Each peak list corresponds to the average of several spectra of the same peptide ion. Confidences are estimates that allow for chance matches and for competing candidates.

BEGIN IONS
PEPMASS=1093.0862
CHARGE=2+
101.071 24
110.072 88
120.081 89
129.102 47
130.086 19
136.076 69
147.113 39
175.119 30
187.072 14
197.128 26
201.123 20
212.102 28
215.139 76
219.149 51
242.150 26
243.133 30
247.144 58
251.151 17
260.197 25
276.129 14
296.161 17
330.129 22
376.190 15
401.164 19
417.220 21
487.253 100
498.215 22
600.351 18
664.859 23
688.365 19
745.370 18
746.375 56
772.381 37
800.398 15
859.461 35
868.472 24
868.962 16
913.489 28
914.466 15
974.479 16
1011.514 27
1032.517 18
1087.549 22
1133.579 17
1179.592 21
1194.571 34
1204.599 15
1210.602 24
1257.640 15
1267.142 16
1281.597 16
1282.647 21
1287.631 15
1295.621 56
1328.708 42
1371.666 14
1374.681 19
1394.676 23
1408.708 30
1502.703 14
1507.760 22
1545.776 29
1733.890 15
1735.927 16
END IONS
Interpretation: FDLVILLENNTPWVADGLR (confidence 0.60)
Assigned peaks:
y1 +R 175.119
y8 913.489
y12 1371.666
b3 +FDL 376.190
imm. F 120.081

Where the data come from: The material is from Escherichia coli. Precursors were fragmented using HCD.